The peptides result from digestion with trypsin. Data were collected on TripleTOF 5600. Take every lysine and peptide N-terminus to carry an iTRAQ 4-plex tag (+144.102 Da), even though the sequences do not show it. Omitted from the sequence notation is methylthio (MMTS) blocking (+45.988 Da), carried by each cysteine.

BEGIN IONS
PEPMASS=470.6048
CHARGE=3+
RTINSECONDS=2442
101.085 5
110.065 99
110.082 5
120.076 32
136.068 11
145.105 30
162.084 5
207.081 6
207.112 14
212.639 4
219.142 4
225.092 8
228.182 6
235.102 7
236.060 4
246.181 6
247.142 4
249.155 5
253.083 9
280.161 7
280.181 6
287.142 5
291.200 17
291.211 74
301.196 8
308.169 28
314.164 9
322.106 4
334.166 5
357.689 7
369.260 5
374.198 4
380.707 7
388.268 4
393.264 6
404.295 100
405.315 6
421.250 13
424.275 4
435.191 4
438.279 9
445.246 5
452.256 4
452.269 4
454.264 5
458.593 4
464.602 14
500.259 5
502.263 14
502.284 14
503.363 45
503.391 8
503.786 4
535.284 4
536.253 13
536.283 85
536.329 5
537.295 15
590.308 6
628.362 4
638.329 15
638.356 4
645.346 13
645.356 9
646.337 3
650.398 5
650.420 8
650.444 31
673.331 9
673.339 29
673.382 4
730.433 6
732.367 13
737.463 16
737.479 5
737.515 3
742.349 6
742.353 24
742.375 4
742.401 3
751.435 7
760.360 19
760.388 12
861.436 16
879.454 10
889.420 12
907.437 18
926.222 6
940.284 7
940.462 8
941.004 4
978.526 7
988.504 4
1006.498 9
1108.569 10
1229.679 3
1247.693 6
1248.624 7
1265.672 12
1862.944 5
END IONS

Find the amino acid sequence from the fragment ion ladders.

Converting the precursor at m/z 470.6048 (3+) to neutral mass gives 1408.793 Da.

For the y series, read from the C-terminus and start from water plus a proton (19.018):
y1 291.211: +272.193 = K(+144.10)
y2 404.295: +113.084 = L/I
y3 503.363: +99.068 = V
y4 650.444: +147.081 = F
y5 737.463: +87.019 = S
Final y -> MH+: 672.34 = a gap of unknown composition

Series: b; read from: N-terminus; start: a proton (1.007):
b1 308.169: +307.162 = Y with the terminal +144.10
b2 421.250: +113.081 = L/I
b3 536.283: +115.033 = D
b4 673.339: +137.056 = H
b5 760.388: +87.049 = S
b6 907.437: +147.049 = F
b7 1006.498: +99.061 = V
Remaining mass between the last b ion and MH+ - H2O: 385.29 = possibly K(+144.10) + L/I

The spectrum matches YIDHSFVLK, whose calculated mass is 1408.796 Da. The ladders do not distinguish L from I.

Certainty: 99%
Peak assignments:
m/z 404.295: y2
m/z 536.283: b3
m/z 291.211: y1
m/z 503.363: y3
m/z 650.444: y4
m/z 673.339: b4
m/z 308.169: b1
m/z 907.437: b6
m/z 737.463: y5
m/z 464.602: precursor-18(3+)
m/z 645.346: a4
m/z 421.250: b2
m/z 760.388: b5
m/z 889.420: b6-18
m/z 1006.498: b7
m/z 280.181: a1
m/z 393.264: a2
m/z 988.504: b7-18
m/z 247.142: internal FV
m/z 742.375: b5-18